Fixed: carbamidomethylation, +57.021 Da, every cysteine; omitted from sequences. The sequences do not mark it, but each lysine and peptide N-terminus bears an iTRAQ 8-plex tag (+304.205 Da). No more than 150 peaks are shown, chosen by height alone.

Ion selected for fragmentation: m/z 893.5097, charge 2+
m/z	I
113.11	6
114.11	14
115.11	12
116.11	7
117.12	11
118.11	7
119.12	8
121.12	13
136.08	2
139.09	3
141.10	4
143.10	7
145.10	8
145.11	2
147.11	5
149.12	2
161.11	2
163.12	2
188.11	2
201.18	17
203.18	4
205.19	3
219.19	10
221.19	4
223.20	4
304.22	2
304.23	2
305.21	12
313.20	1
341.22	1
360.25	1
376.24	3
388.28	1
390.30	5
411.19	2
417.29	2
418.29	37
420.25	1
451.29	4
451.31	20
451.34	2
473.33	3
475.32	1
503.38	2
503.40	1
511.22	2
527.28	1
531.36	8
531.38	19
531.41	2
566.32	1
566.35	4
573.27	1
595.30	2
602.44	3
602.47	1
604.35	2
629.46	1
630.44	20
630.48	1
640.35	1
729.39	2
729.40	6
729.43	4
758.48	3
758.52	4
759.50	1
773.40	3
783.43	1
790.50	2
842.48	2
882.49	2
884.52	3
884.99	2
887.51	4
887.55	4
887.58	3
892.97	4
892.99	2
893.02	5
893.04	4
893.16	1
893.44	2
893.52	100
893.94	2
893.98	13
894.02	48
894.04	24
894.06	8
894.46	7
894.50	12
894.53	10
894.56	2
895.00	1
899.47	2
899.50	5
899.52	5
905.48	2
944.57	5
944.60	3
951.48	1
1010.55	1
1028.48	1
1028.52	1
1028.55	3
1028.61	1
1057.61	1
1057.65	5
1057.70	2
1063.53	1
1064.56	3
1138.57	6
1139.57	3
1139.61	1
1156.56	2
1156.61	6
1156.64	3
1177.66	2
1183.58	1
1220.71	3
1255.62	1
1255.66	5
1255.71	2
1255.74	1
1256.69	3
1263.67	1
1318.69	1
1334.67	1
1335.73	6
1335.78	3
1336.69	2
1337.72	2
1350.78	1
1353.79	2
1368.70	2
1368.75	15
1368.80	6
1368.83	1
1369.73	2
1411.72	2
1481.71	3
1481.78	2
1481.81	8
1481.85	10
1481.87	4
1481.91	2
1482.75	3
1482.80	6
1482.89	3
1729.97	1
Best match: ILVQEGIYDK 99%
Elemental formula: C68[13C]14H136N18[15N]2O23 | Calculated monoisotopic mass: 1785.0498 Da | Precursor error: -25.1 ppm | Cleavages seen: 9 of 9
Explained peaks:
893.52 → prec++
894.02 → prec++ iso1
418.29 → b1
451.31 → y1
630.44 → b3
531.38 → b2
1368.75 → y9
114.11 → tag reporter
121.12 → tag reporter
305.21 → intact tag
115.11 → tag reporter
117.12 → tag reporter
119.12 → tag reporter
116.11 → tag reporter
118.11 → tag reporter
1156.61 → y7
1335.73 → b9
113.11 → tag reporter
1138.57 → y7-H2O
729.40 → y3
944.57 → b6
1255.66 → y8
390.30 → a1
899.52 → y5
1057.65 → b7
758.52 → b4
566.35 → y2
887.55 → b5
1028.55 → y6
1220.71 → b8
884.52 → prec-H2O++
602.44 → a3
1139.57 → y7-H2O iso1
842.48 → y4
136.08 → imm Y
1369.73 → y9 iso1
503.38 → a2
884.99 → prec-NH3++
882.49 → y5-NH3
1318.69 → b9-NH3
1010.55 → y6-H2O
1139.61 → y7-NH3
341.22 → int. LVQ
1350.78 → y9-H2O

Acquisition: The sample originates from Arachis hypogaea. Digestion enzyme: trypsin. MS/MS acquired on TripleTOF 5600.